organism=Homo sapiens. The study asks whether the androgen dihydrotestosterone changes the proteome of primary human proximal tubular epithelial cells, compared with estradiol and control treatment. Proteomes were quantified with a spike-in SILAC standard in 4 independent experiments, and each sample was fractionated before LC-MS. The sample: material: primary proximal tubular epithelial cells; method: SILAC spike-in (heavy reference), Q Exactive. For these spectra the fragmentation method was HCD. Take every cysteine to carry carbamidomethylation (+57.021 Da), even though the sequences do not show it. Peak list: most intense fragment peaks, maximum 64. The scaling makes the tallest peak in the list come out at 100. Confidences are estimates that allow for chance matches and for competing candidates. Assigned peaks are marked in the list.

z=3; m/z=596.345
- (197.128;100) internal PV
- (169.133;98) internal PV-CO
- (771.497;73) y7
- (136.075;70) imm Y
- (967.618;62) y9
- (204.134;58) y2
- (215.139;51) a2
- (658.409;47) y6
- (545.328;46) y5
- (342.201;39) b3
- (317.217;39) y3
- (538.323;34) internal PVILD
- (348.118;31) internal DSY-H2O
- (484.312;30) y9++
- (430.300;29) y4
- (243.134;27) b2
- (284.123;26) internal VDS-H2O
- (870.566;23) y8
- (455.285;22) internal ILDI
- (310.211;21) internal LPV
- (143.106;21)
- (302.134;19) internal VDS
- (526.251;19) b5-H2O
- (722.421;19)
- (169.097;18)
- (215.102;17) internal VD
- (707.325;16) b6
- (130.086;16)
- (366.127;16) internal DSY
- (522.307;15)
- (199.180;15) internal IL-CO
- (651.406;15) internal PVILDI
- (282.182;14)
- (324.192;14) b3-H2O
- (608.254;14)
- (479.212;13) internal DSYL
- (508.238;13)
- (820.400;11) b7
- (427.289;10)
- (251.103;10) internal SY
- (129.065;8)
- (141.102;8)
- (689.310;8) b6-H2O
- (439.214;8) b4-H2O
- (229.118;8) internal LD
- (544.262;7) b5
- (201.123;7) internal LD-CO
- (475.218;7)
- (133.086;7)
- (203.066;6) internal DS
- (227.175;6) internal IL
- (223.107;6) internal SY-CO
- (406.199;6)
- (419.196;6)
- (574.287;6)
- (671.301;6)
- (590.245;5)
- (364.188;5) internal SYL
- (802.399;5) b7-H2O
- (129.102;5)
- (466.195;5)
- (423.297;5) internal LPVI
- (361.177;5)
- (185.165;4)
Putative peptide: EIVDSYLPVILDIIKG
Chance of being right: 99%
Lower-ranked matches: -
Molecular formula: C84H139N17O25
Monoisotopic mass: 1786.0128 Da
Matched intensity: 84%
Protein match: Prosaposin (PSAP, P07602)
Residues: 108-123
Taxon: Homo sapiens
Observed mass: 1786.013 Da